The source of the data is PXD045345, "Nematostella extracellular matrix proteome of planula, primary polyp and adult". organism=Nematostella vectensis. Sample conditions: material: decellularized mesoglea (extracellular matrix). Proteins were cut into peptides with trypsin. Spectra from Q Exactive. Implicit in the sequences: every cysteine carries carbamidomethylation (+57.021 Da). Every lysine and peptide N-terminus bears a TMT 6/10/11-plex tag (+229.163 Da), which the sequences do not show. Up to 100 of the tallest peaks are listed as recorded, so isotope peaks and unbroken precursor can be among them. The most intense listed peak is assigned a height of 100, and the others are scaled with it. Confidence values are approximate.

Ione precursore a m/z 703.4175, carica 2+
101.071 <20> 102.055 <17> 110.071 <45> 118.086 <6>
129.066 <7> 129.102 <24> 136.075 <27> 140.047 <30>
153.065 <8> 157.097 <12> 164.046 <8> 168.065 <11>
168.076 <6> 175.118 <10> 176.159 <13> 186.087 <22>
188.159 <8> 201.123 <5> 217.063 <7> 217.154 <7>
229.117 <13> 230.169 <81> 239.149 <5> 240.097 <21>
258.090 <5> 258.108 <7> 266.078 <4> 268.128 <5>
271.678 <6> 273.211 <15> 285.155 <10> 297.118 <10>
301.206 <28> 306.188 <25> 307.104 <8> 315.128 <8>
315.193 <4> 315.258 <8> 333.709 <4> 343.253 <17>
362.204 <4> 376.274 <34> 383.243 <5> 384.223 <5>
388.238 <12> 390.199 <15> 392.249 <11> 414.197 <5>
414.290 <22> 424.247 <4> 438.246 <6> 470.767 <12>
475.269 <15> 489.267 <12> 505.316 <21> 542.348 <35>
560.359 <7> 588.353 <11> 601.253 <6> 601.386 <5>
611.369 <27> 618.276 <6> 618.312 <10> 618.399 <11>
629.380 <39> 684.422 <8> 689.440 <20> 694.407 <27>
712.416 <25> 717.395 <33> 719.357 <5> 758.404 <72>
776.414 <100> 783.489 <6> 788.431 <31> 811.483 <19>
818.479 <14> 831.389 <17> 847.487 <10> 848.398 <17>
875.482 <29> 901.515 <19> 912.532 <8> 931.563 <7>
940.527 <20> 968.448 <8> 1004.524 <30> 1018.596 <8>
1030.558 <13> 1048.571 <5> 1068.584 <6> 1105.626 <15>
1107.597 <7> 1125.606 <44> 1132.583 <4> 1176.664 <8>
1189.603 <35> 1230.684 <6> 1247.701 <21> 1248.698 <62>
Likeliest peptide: ASSLEAIEK - secure
PTMs: only the fixed ones
Calculated mass: 1404.8230 Da
Matched intensity: 26%
Stretches of unproven order: none
Assigned peaks:
m/z 102.06: imm(E)
m/z 230.17: intact tag
m/z 273.21: a_1
m/z 301.21: b_1
m/z 376.27: y_1
m/z 388.24: b_2
m/z 475.27: b_3
m/z 505.32: y_2
m/z 560.36: a_4
m/z 588.35: b_4
m/z 618.40: y_3
m/z 689.44: y_4
m/z 694.41: precursor-H2O++
m/z 717.40: b_5
m/z 788.43: b_6
m/z 818.48: y_5
m/z 901.52: b_7
m/z 931.56: y_6
m/z 1018.60: y_7
m/z 1030.56: b_8
m/z 1105.63: y_8